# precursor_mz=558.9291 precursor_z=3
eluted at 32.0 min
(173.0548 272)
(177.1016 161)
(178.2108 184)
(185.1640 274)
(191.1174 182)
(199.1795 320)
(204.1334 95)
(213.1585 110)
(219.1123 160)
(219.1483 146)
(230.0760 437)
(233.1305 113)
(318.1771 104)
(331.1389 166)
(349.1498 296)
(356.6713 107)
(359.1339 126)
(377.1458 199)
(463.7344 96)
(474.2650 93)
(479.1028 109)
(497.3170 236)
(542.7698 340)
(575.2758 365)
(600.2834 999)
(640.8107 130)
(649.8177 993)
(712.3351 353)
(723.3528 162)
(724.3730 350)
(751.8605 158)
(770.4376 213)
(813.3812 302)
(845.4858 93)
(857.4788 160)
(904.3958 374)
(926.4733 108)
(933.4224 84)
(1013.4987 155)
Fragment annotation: 173.0548 = b2, 204.1334 = y2, 230.0760 = b3, 318.1771 = y3, 349.1498 = a4, 356.6713 = y7++, 359.1339 = b4-H2O, 377.1458 = b4, 463.7344 = y9++, 542.7698 = y11++, 575.2758 = y6, 600.2834 = y12++, 640.8107 = y13-H2O++, 649.8177 = y13++, 712.3351 = y7, 723.3528 = y14++, 751.8605 = y15++, 813.3812 = y8, 926.4733 = y9, 1013.4987 = y10
Sequence: N(deam)GGFVDASLTHGAENGK
Reliability: very likely
Formula: C70H107N21O27
Monoisotopic mass: 1673.7645 Da
Share of listed intensity explained: 62%
Bonds covered: 12 of 16
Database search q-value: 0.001

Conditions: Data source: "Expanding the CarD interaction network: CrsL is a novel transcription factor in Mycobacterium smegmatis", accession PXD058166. The sample material stems from Mycolicibacterium smegmatis. Experimental condition: material: cells; genotype: CarD-FLAG; treatment: anhydrotetracycline induction; dose: 1 ng/mL anhydrotetracycline; time: stationary phase (24 h); medium: Middlebrook 7H9 with 0.2% glycerol and 0.05% Tween 80; extract: anti-FLAG immunoprecipitation eluate. The sample was digested using trypsin. Instrument: Orbitrap Fusion Lumos; fragmentation: HCD.